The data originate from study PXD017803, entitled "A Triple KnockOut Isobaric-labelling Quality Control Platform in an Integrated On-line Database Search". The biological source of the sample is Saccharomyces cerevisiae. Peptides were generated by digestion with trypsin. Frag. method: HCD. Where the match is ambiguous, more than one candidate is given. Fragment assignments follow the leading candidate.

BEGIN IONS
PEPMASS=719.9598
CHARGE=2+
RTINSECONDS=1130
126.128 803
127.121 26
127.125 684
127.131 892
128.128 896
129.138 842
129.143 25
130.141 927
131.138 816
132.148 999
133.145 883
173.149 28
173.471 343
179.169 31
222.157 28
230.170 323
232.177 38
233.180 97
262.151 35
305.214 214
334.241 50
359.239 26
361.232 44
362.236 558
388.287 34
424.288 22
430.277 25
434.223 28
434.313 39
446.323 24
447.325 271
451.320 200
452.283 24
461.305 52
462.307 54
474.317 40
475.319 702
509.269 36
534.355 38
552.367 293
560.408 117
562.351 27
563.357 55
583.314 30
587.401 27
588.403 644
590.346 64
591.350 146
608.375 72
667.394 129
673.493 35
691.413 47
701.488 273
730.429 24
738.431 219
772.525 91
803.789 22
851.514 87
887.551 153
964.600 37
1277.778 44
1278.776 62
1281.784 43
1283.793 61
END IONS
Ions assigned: 305.214 cleaved tag, 334.241 a1, 362.236 b1, 447.325 a2, 451.320 y1, 475.319 b2, 534.355 y2-18, 552.367 y2, 560.408 a3, 588.403 b3, 667.394 y3, 673.493 a4, 701.488 b4, 738.431 y4, 772.525 b5, 851.514 y5, 887.551 b6, 964.600 y6
Match: (itraq8)-GIIIADTK(itraq8) (near certain)
Mods: an iTRAQ 8-plex tag on the N-terminus and an iTRAQ 8-plex tag on K8 | Elemental formula: C51[13C]14H115N15[15N]2O18 | Calculated mass: 1437.9016 Da | Error: +2.4 ppm | Bonds covered: 7 of 7 | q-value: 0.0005 | Source protein: Phosphoribosylaminoimidazole-succinocarboxamide synthase (ADE1, P27616) | Protein positions: 210-217 | Species: Saccharomyces cerevisiae | Order not fixed by the main ion series: none